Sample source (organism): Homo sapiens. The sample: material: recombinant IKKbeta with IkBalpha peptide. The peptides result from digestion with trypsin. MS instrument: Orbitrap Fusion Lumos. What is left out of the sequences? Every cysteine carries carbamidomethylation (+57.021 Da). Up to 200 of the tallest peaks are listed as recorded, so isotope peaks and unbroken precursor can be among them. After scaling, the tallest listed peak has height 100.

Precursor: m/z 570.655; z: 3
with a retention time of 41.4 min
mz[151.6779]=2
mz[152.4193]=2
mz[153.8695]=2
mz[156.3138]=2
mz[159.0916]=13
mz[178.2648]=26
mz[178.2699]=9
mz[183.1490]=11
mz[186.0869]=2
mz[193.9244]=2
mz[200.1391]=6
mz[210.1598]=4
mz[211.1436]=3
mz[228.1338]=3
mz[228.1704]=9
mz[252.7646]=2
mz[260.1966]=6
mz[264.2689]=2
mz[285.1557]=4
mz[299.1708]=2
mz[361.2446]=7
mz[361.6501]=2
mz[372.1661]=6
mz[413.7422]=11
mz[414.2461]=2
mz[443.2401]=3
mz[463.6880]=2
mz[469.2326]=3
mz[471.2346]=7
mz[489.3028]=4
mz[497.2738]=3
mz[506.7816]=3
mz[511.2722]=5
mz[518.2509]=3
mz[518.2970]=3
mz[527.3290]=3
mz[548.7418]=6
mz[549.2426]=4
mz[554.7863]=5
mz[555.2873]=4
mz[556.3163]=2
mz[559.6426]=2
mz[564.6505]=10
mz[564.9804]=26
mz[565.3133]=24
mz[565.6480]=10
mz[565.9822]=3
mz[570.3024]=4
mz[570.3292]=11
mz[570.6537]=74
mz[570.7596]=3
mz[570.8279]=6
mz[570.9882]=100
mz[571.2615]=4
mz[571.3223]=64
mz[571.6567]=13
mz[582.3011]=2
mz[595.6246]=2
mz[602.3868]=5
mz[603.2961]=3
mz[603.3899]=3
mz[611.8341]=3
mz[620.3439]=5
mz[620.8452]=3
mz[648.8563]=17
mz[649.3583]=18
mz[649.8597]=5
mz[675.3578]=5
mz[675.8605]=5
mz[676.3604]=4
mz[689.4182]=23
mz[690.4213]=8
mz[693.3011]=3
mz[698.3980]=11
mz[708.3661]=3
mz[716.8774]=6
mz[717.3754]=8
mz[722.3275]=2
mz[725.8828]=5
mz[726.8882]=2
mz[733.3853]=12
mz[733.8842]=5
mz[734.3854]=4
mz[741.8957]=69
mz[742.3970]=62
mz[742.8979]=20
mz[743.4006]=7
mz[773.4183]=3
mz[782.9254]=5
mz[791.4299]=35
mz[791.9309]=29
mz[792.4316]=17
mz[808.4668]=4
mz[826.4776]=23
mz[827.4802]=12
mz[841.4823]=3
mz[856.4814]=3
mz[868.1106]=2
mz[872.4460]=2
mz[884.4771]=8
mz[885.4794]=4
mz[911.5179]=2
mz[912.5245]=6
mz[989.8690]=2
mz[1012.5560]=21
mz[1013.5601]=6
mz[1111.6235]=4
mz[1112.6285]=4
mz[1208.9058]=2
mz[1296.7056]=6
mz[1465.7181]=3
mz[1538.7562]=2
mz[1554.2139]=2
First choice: KVWGQVWHSIQTLK - confident
Intensity explained: 84%
Backbone bonds with an ion: 12 of 13
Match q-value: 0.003
Protein: Inhibitor of nuclear factor kappa-B kinase subunit beta (IKBKB, O14920)
Measured neutral mass: 1708.943 Da
Peak assignments: {"570.99": "precursor(3+) iso1", "570.65": "precursor(3+)", "741.90": "y12(2+)", "571.32": "precursor(3+) iso2", "742.40": "y12(2+) iso1", "791.43": "y13(2+)", "791.93": "y13(2+) iso1", "564.98": "precursor-NH3(3+)", "565.31": "precursor-NH3(3+) iso1", "826.48": "y7", "689.42": "y6", "1012.56": "y8", "742.90": "y12(2+) iso2", "649.36": "y11(2+) iso1", "792.43": "y13(2+) iso2", "648.86": "y11(2+)", "571.66": "precursor(3+) iso3", "159.09": "Imm-W", "733.39": "y12-NH3(2+)", "827.48": "y7 iso1", "698.40": "b6", "413.74": "y7(2+)", "564.65": "precursor-H2O(3+)", "565.65": "precursor-NH3(3+) iso2", "228.17": "b2", "884.48": "b7", "690.42": "y6 iso1", "717.38": "b12-NH3(2+)", "471.23": "int(VWGQ)", "361.24": "y3", "743.40": "y12(2+) iso3", "1013.56": "y8 iso1", "716.88": "b12-H2O(2+)", "1296.71": "y11", "200.14": "int(QV-CO)", "372.17": "int(WGQ)", "260.20": "y2", "620.34": "y10(2+)", "733.88": "y12-NH3(2+) iso1", "511.27": "b8(2+)", "675.36": "b11(2+)", "649.86": "y11(2+) iso2", "725.88": "b12(2+)", "602.39": "y5", "675.86": "b11(2+) iso1", "554.79": "b9(2+)", "734.39": "y12-NH3(2+) iso2", "808.47": "y7-H2O", "489.30": "y4", "1111.62": "y9", "1112.63": "y9 iso1", "210.16": "b2-H2O", "885.48": "b7 iso1", "555.29": "b9(2+) iso1", "676.36": "b11(2+) iso2", "285.16": "int(GQV)", "611.83": "y10-NH3(2+)", "228.13": "int(QV)", "603.39": "y5 iso1", "565.98": "precursor-NH3(3+) iso3", "620.85": "y10(2+) iso1", "211.14": "b2-NH3", "773.42": "b13-H2O(2+)", "506.78": "y8(2+)", "856.48": "a7", "186.09": "int(GQ)", "582.30": "b5-NH3", "556.32": "y9(2+)", "414.25": "y7(2+) iso1"}